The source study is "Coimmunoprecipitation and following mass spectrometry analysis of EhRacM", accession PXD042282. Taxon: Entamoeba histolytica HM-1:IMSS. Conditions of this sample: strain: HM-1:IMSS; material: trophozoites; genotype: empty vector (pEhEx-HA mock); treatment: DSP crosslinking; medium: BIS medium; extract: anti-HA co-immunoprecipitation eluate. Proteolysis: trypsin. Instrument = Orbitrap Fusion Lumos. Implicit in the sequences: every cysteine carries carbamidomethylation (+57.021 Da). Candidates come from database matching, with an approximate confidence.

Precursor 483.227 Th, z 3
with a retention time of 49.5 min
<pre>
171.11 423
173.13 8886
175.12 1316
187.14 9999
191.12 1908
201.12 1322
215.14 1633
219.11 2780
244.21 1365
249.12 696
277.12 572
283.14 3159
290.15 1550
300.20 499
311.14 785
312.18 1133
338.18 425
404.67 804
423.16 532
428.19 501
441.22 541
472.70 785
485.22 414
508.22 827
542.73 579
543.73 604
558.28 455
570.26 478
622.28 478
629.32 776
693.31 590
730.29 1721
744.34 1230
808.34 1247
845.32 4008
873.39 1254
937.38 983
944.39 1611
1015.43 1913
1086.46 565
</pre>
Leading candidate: TIFAAVDCEEHR [99%]
Modifications: only the fixed ones; Monoisotopic mass: 1446.6562 Da; Explained intensity: 57%; Backbone bonds with an ion: 10 of 11; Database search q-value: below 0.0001; Source protein: Thioredoxin, putative (EHI_021560, C4M067); Location: 71-82; Measured neutral mass: 1446.659 Da; Residues the ladder does not order: T1-I2
Assigned peaks:
<pre>
171.11 423 "int. AV"
173.13 8886 "n/a"
175.12 1316 "y1+"
187.14 9999 "a2+"
191.12 1908 "int. FA-CO"
201.12 1322 "n/a"
215.14 1633 "b2+"
219.11 2780 "int. FA"
244.21 1365 "n/a"
249.12 696 "n/a"
277.12 572 "y4-NH3++"
283.14 3159 "n/a"
290.15 1550 "int. FAA"
300.20 499 "n/a"
311.14 785 "n/a"
312.18 1133 "y2+"
338.18 425 "n/a"
404.67 804 "n/a"
423.16 532 "y6++"
428.19 501 "n/a"
441.22 541 "y3+"
472.70 785 "y7++"
485.22 414 "n/a"
508.22 827 "y8++"
542.73 579 "n/a"
543.73 604 "y9++"
558.28 455 "n/a"
570.26 478 "y4+"
622.28 478 "n/a"
629.32 776 "n/a"
693.31 590 "n/a"
730.29 1721 "y5+"
744.34 1230 "n/a"
808.34 1247 "n/a"
845.32 4008 "y6+"
873.39 1254 "n/a"
937.38 983 "n/a"
944.39 1611 "y7+"
1015.43 1913 "y8+"
1086.46 565 "y9+"
</pre>